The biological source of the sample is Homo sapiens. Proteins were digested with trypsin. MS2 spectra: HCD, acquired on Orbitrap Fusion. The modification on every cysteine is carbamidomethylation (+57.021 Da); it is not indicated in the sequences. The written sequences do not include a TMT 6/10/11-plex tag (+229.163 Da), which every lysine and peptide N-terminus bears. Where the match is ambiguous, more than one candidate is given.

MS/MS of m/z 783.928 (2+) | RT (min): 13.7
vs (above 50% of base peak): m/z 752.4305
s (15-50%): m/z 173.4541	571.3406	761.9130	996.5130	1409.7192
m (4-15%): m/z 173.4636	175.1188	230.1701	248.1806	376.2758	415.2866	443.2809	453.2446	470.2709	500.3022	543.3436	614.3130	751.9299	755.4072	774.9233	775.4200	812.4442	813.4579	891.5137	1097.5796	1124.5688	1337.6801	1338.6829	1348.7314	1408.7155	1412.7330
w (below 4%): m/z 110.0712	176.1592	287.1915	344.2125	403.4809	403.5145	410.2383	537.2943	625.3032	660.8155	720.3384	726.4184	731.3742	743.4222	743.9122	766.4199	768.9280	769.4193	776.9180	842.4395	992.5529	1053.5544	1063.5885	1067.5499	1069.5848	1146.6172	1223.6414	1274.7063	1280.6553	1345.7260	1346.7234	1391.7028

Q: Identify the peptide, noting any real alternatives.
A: GGVGAPGSPSTPPTR, 0.99

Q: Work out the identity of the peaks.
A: y1+ 175.1188, tag ion 230.1701, b1+ 287.1915, b2+ 344.2125, a3+ 415.2866, b3+ 443.2809, y4-NH3+ 453.2446, y4+ 470.2709, b4+ 500.3022, a5+ 543.3436, b5+ 571.3406, y7+ 755.4072, prec-H2O++ 774.9233, prec-NH3++ 775.4200, b8+ 812.4442, y8+ 842.4395, y11+ 1067.5499, a11+ 1069.5848, b11+ 1097.5796, y12+ 1124.5688, y13+ 1223.6414, y14+ 1280.6553